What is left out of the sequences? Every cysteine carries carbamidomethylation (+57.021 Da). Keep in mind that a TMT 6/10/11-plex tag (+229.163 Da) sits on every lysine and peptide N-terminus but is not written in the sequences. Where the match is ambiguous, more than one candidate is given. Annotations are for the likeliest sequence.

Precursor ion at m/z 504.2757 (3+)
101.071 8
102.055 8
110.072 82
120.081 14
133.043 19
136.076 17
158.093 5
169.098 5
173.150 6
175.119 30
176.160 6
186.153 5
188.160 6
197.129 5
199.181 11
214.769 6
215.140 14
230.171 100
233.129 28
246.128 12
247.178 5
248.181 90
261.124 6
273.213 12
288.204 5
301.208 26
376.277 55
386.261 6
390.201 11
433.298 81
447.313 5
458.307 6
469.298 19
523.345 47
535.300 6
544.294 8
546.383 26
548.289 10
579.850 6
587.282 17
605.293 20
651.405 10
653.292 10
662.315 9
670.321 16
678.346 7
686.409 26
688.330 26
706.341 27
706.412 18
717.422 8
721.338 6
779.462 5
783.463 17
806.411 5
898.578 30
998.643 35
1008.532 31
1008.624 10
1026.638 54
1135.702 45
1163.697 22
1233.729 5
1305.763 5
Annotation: y1 +K (376.277), y2 +G (433.298), y3 +L (546.383), y4 +C (706.412), b1 +C (390.201), b3 +NT (605.293), b4 +T (706.341), b3-H2O (587.282), b4-H2O (688.330), a4 (678.346), C(cam) immonium (133.043), whole tag (230.171)
Peptide call: CNTTVCLGK
Estimated confidence: 99%
Modifications: only the fixed ones | Theoretical neutral mass: 1509.8049 Da | Precursor error: +0.2 ppm | Matched intensity: 32% | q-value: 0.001 | From protein: N-terminal kinase-like protein (SCYL1, Q96KG9) | Protein's organism: Homo sapiens | Precursor neutral mass: 1509.805 Da

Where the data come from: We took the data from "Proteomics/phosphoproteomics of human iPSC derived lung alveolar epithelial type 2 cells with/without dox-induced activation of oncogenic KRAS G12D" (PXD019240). Organism of origin: Homo sapiens. Proteolysis was carried out with trypsin. Instrument of acquisition: Q Exactive HF-X. Fragment peaks have been charge-reduced to 1+ wherever their charge could be determined.